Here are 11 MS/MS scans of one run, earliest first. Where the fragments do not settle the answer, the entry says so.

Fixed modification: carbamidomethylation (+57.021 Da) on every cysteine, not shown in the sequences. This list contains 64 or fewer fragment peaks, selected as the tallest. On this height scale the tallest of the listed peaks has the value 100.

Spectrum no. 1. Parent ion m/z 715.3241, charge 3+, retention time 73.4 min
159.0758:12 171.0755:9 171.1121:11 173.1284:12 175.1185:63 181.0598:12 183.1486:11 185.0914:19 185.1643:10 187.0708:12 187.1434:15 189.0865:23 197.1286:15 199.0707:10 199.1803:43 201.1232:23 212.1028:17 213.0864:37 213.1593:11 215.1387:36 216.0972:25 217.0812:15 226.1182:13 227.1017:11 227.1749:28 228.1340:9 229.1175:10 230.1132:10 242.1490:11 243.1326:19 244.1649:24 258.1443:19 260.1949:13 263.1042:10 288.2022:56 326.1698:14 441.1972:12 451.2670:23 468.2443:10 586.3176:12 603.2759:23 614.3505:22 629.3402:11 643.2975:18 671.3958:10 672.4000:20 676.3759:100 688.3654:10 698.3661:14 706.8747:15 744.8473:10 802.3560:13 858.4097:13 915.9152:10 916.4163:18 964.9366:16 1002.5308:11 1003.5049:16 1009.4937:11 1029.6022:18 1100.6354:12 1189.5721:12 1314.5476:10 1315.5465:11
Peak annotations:
199.0707	b2-NH3
216.0972	b2
258.1443	y2-NH3
614.3505	y5
744.8473	y12++
802.3560	y13++
916.4163	y15++
964.9366	y16++
1009.4937	y8
Peptide: SQPN[+0.9840]LDTCAFHEQ[+0.9840]PELQK (0.50); else another sequence or form (0.50)

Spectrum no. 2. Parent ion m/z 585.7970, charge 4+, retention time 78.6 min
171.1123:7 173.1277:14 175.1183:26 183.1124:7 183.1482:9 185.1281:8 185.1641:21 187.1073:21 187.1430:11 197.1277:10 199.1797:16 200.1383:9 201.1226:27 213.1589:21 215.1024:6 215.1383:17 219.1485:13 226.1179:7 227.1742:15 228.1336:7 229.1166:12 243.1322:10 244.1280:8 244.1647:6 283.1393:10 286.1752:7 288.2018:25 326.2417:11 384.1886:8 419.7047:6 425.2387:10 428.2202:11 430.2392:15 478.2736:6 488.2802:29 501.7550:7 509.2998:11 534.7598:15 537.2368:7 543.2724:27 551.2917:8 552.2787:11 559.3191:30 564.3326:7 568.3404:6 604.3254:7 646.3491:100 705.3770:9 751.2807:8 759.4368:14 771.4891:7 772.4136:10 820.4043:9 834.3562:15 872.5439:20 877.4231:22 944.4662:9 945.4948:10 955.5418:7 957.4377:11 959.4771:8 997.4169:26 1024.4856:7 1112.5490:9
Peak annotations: none made
Peptide: no peptide assigned

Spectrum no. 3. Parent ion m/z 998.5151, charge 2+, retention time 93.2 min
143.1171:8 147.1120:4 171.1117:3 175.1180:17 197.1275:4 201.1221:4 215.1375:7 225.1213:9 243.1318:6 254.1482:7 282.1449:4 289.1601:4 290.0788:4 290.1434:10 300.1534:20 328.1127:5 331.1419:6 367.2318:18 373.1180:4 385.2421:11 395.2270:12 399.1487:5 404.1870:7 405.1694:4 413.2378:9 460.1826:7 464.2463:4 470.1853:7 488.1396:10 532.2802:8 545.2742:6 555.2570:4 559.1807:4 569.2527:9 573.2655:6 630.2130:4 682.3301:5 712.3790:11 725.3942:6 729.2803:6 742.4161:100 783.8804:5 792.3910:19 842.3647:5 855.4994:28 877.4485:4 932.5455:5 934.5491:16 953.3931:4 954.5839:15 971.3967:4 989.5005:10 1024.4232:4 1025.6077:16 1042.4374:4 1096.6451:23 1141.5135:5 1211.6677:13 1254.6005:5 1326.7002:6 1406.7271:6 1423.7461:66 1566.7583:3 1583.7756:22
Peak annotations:
143.1171	int. LG-CO
171.1117	int. LG
175.1180	y1
215.1375	a2
225.1213	b2-H2O
243.1318	b2
282.1449	b3-H2O
290.1434	y2
300.1534	b3
328.1127	int. PDD
331.1419	int. GIC
373.1180	int. CPD
385.2421	a4
395.2270	b4-H2O
399.1487	int. PDDA
404.1870	y3
413.2378	b4
470.1853	int. PDDAA
488.1396	int. CPDD
532.2802	y4
545.2742	a5
555.2570	b5-H2O
569.2527	int. PDDAAV
573.2655	b5
712.3790	y13++
725.3942	y6-NH3
742.4161	y6
783.8804	y14-NH3++
792.3910	y14++
855.4994	y7
877.4485	y16++
953.3931	b9-H2O
971.3967	b9
989.5005	precursor-H2O++
1024.4232	b10-H2O
1025.6077	y9
1042.4374	b10
1096.6451	y10
1141.5135	b11
1211.6677	y11
1254.6005	b12
1326.7002	y12
1406.7271	y13-NH3
1423.7461	y13
1566.7583	y14-NH3
1583.7756	y14
Peptide: ELGICPDDAAVIPIKNN[+0.9840]R (0.80); else ELGICPDDAAVIPIKN[+0.9840]NR (0.15)

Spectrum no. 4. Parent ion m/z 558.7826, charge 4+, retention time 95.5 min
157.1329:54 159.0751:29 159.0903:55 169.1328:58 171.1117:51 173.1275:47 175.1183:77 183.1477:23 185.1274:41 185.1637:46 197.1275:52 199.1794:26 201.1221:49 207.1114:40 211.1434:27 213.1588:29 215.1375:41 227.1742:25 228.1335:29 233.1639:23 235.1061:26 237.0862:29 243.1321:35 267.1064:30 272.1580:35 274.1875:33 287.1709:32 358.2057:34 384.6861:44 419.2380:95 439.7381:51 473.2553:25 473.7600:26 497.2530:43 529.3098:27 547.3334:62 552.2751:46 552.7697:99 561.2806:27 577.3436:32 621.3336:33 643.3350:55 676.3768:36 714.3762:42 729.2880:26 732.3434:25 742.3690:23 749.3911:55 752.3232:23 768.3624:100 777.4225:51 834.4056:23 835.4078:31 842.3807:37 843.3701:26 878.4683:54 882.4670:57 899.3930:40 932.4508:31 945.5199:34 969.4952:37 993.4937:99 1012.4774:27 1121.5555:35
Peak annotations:
159.0903	Imm-W
171.1117	b2
175.1183	y1
419.2380	y3
439.7381	y7++
497.2530	y8++
547.3334	y4
552.2751	y9-H2O++
552.7697	y9-NH3++
561.2806	y9++
676.3768	y5
777.4225	y6
878.4683	y7
899.3930	b7
993.4937	y8
1012.4774	b8
1121.5555	y9
Peptide: GIWEHQ[+0.9840]FLVQN[+0.9840]TTEKPFR (0.95)
Modified residues: deamidation on Q6 and deamidation on N11
Precursor mass error: +0.1 ppm
Order not shown by the fragments: G1-I2, W3-F7, P16-F17

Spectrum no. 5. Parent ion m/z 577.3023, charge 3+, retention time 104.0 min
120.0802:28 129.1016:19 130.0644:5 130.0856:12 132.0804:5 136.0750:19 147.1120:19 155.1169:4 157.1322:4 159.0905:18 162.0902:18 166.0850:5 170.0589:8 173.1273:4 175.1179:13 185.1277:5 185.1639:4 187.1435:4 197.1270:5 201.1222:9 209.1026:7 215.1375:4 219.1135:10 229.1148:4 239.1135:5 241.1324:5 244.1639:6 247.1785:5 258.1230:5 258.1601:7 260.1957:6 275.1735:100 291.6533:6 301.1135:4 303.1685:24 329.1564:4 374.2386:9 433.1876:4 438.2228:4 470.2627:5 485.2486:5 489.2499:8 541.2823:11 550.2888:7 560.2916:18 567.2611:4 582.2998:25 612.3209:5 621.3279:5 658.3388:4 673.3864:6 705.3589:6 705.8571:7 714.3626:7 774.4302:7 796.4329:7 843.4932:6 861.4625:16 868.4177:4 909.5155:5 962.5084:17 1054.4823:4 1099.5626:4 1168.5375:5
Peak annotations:
129.1016	y1-H2O
130.0856	y1-NH3
136.0750	Imm-Y
147.1120	y1
157.1322	int. LA-CO
159.0905	Imm-W
162.0902	a1
185.1277	int. LA
187.1435	int. TL-CO
197.1270	int. TL-H2O
209.1026	int. AH
215.1375	int. TL
239.1135	int. HT
258.1230	int. WA
260.1957	y2
275.1735	a2
301.1135	int. ADN
303.1685	b2
329.1564	int. WAA
374.2386	y3
489.2499	b3
541.2823	y10-H2O++
550.2888	y10++
560.2916	b4
673.3864	y6
705.3589	y13-H2O++
705.8571	y13-NH3++
714.3626	y13++
774.4302	y7
861.4625	y8
962.5084	y9
1099.5626	y10
Peptide: [+26.0157]-YLWAAHTSTLADNIK (0.85); else another sequence or form (0.15)
Modified residues: an acetaldehyde adduct on the N-terminus
Precursor mass error: +0.9 ppm
Order not shown by the fragments: Y1-L2, L10-D12

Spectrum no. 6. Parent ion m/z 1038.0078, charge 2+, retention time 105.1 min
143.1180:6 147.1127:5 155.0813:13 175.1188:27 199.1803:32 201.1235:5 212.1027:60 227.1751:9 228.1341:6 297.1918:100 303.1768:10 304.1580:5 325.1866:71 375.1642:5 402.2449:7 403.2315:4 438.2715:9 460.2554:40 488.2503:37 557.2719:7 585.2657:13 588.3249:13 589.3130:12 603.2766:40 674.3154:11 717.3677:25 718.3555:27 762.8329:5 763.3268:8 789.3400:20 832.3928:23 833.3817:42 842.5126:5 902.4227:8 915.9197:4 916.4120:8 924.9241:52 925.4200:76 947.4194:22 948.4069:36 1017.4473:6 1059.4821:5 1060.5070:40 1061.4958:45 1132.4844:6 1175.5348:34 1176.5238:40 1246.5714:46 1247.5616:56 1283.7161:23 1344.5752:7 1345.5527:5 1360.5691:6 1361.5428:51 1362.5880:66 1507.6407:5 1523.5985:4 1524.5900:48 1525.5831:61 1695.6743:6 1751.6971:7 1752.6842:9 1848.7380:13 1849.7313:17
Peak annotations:
175.1188	y1
199.1803	a2
212.1027	int. PGG
227.1751	b2
228.1341	int. GGI
303.1768	y2
325.1866	int. IPGG
402.2449	y3
438.2715	b5
488.2503	int. PGGIY
588.3249	y4
603.2766	int. PGGIYN[+0.9840]
717.3677	y5
762.8329	y12++
832.3928	y6
915.9197	y16-H2O++
916.4120	y16-NH3++
924.9241	y16++
925.4200	y16++ isotope
947.4194	y7
1060.5070	y8
1175.5348	y9
1246.5714	y10
1344.5752	y11-NH3
1507.6407	y12-NH3
Peptide: IIPGGIYN[+0.9840]ADLN[+0.9840]DEWVQR (0.75); else IIPGGIYNADLN[+0.9840]DEWVQ[+0.9840]R (0.15); else IIPGGIYN[+0.9840]ADLNDEWVQ[+0.9840]R (0.05)

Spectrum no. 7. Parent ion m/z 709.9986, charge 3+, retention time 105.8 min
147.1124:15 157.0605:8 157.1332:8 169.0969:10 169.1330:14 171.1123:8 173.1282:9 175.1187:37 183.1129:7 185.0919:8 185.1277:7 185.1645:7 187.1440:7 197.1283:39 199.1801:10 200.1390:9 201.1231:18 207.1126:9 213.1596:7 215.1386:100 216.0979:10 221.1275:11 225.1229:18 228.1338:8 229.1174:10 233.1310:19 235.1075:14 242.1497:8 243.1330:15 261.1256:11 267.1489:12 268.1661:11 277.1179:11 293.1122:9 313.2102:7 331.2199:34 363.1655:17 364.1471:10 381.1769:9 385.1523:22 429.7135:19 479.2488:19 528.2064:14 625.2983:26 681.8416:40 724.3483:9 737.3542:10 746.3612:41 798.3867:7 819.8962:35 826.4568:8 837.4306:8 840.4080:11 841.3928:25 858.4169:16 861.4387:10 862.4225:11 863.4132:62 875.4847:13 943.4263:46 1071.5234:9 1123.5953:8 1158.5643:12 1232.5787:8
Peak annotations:
169.1330	int. VP-CO
175.1187	y1
197.1283	int. VP
201.1231	int. EV-CO
207.1126	int. SF-CO
215.1386	a2
225.1229	b2-H2O
229.1174	int. EV
235.1075	int. SF
243.1330	b2
277.1179	int. FE
293.1122	int. YE
313.2102	y2-H2O
331.2199	y2
364.1471	int. SFE
385.1523	b3-H2O
429.7135	y6++
479.2488	y7++
528.2064	int. PWEN[+0.9840]
625.2983	y9++
681.8416	y10++
737.3542	y11-H2O++
746.3612	y11++
819.8962	y12++
840.4080	y6-H2O
841.3928	y6-NH3
858.4169	y6
863.4132	y13++
943.4263	y14++
Peptide: Q[+0.9840]LCSFEIYEVPWEN[+0.9840]RR (0.99)
Modified residues: deamidation on Q1 and deamidation on N14
Precursor mass error: +0.4 ppm
Order not shown by the fragments: Q1-L2, Y8-E9, P11-N14

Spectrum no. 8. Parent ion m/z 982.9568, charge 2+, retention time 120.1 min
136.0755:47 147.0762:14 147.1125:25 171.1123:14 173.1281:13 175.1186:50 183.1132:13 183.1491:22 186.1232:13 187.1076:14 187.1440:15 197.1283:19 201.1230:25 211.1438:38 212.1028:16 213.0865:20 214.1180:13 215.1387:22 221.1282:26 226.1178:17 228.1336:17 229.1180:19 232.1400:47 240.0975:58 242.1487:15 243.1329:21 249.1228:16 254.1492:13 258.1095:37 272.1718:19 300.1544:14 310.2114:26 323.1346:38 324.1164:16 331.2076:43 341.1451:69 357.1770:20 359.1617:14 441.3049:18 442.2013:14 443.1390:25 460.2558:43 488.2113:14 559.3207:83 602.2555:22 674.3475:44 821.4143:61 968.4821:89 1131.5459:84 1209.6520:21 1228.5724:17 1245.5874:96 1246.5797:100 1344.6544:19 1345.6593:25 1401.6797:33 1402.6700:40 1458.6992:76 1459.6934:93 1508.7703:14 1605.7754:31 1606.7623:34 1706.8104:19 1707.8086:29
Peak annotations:
136.0755	Imm-Y
175.1186	y1
201.1230	int. VE-CO
214.1180	int. GGV
221.1282	int. TF-CO
229.1180	int. VE
232.1400	y2
240.0975	b2-H2O
249.1228	int. TF
258.1095	b2
331.2076	y3
341.1451	b3-H2O
359.1617	b3
460.2558	y4
488.2113	b4-H2O
559.3207	y5
602.2555	b6-H2O
674.3475	y6
821.4143	y7
968.4821	y8
1131.5459	y9
1228.5724	y10-H2O
1246.5797	y10
1345.6593	y11
1402.6700	y12
1459.6934	y13
1606.7623	y14
1707.8086	y15
Peptide: EQTFGGVN[+0.9840]YFFDVEVGR (0.95)
Modified residues: deamidation on N8
Precursor mass error: +2.0 ppm
Order not shown by the fragments: E1-Q2

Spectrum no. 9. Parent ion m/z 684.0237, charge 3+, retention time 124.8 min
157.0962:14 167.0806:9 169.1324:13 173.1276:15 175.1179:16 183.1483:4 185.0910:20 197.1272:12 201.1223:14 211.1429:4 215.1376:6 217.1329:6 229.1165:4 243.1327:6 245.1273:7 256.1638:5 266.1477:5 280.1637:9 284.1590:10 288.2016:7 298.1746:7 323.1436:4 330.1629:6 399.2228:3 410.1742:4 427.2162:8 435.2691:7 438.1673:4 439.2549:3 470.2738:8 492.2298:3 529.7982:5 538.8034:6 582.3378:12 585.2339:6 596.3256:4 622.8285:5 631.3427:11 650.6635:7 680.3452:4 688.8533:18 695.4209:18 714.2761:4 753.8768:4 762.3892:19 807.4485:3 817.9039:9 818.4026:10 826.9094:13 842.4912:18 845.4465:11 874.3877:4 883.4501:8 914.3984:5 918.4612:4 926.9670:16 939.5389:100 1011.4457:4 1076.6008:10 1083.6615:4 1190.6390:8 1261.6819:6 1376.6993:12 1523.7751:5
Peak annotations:
157.0962	int. PS-CO
167.0806	int. PS-H2O
169.1324	a2
173.1276	int. SI-CO
175.1179	y1
185.0910	int. PS
197.1272	b2
201.1223	int. SI
215.1376	int. IE-CO
217.1329	int. PF-CO
243.1327	int. IE
245.1273	int. PF
256.1638	a3
266.1477	b3-H2O
280.1637	int. PSI-H2O
284.1590	b3
288.2016	y2
298.1746	int. PSI
323.1436	int. ANH
330.1629	int. SIE
427.2162	int. PSIE
435.2691	y3
438.1673	int. N[+0.9840]ANH
470.2738	y7++
538.8034	y8++
582.3378	y4
622.8285	y10-NH3++
631.3427	y10++
650.6635	y16+++
680.3452	y11-NH3++
688.8533	y11++
695.4209	y5
753.8768	y12-NH3++
762.3892	y12++
817.9039	y13-H2O++
818.4026	y13-NH3++
826.9094	y13++
842.4912	y6
883.4501	y14++
918.4612	y15-NH3++
926.9670	y15++
939.5389	y7
1076.6008	y8
1190.6390	y9
1261.6819	y10
1376.6993	y11
1523.7751	y12
Peptide: VPSIEFN[+0.9840]ANHPFLFFIR picked at isotope +1 (0.90)
Modified residues: deamidation on N7
Order not shown by the fragments: none

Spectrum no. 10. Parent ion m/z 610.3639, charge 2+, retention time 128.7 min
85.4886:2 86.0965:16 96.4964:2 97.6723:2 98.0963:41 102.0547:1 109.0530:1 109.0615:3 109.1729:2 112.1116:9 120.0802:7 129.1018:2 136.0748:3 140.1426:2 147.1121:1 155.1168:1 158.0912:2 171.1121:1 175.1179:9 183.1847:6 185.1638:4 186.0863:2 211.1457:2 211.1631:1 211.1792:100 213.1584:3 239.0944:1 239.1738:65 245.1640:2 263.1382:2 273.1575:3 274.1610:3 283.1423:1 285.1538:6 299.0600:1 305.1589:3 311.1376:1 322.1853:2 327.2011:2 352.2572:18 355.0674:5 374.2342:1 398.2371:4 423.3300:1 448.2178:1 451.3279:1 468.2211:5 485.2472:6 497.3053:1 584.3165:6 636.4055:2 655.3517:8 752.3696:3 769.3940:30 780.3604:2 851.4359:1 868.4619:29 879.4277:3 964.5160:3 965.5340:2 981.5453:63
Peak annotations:
86.0965	Imm-L/I
112.1116	a1
120.0802	Imm-F
136.0748	Imm-Y
158.0912	y1-NH3
171.1121	int. AV
175.1179	y1
185.1638	int. VL-CO
186.0863	int. NA
211.1792	a2
213.1584	int. VL
239.1738	b2
263.1382	int. VY
283.1423	int. YF-CO
285.1538	int. VNA
305.1589	y2-NH3
311.1376	int. YF
322.1853	y2
327.2011	int. LVN
352.2572	b3
398.2371	int. LVNA
423.3300	a4
448.2178	int. NAVY
451.3279	b4
468.2211	y3-NH3
485.2472	y3
584.3165	y4
636.4055	b6
655.3517	y5
752.3696	y6-NH3
769.3940	y6
851.4359	y7-NH3
868.4619	y7
964.5160	y8-NH3
981.5453	y8
Peptide: [+26.0157]-LVLVNAVYFR (0.85); else another sequence or form (0.15)
Modified residues: an acetaldehyde adduct on the N-terminus
Precursor mass error: +0.6 ppm
Order not shown by the fragments: L1-V2

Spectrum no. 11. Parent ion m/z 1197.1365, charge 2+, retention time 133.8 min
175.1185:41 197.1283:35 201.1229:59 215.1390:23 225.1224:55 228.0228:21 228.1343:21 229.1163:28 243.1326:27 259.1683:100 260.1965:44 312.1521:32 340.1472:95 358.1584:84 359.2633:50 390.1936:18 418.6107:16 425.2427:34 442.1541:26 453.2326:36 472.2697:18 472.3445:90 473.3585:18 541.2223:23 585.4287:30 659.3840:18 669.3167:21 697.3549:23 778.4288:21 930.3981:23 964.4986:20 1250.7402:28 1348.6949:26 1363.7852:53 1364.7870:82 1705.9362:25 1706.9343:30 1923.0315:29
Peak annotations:
201.1229	int. LD-CO
215.1390	a2
225.1224	b2-H2O
228.1343	int. GAV
229.1163	int. LD
243.1326	b2
260.1965	y2
340.1472	b3-H2O
358.1584	b3
359.2633	y3
453.2326	b4-H2O
472.3445	y4
585.4287	y5
930.3981	b9
1363.7852	y11
1364.7870	y11 isotope
1705.9362	y15
1706.9343	y15 isotope
Peptide: ELDIN[+0.9840]TDGAVNFQEFLILVIK picked at isotope +1 (0.70); else ELDINTDGAVNFQ[+0.9840]EFLILVIK picked at isotope +1 (0.10); else ELDIN[+0.9840]TDGAVNFQ[+0.9840]EFLILVIK (0.05)

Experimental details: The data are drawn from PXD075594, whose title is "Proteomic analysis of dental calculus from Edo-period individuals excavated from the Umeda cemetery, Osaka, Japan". The sample was prepared from Homo sapiens. The peptides result from digestion with trypsin. Mass spectrometer: Q Exactive Plus. Fragmentation method: HCD.